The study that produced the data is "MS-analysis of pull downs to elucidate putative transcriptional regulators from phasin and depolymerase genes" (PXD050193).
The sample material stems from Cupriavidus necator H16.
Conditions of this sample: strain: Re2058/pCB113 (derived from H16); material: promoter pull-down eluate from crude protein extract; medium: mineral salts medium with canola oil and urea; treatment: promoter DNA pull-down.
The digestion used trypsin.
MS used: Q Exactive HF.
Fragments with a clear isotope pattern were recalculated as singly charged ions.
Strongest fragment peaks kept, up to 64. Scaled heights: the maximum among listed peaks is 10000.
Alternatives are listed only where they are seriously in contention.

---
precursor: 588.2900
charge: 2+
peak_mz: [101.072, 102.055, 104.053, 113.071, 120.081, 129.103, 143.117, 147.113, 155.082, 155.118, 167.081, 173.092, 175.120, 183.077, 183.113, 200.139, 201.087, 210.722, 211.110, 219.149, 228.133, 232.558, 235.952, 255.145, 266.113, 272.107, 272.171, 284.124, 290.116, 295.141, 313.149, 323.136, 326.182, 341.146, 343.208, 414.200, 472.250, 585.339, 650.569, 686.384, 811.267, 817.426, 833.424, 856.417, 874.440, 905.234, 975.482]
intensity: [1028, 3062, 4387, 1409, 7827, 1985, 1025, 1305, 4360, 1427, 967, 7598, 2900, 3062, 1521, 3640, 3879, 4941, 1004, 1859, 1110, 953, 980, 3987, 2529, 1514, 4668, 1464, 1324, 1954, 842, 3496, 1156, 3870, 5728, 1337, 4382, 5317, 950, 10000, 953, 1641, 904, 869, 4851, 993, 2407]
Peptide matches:
#1 EATGMTLEAPR, probability 99%
Molecular formula: C48H82N14O18S; Calculated monoisotopic mass: 1174.5652 Da; Matched intensity: 60%; Backbone bonds with an ion: 9 of 10; Protein's organism: Cupriavidus necator; Precursor neutral mass: 1174.565 Da
Peak assignments: y1+ +R at 175.120, y2+ +P at 272.171, y3+ +A at 343.208, y4+ +E at 472.250, y5+ +L at 585.339, y6+ +T at 686.384, y7+ +M at 817.426, y8+ +G at 874.440, y9+ +T at 975.482, b2+ +EA at 201.087, y2-NH3+ at 255.145, y3-NH3+ at 326.182, b2-H2O+ at 183.077, b3-H2O+ at 284.124, b4-H2O+ at 341.146, a1+ at 102.055, a2+ at 173.092, internal TGM-H2O at 272.107, internal TGM at 290.116, immonium M at 104.053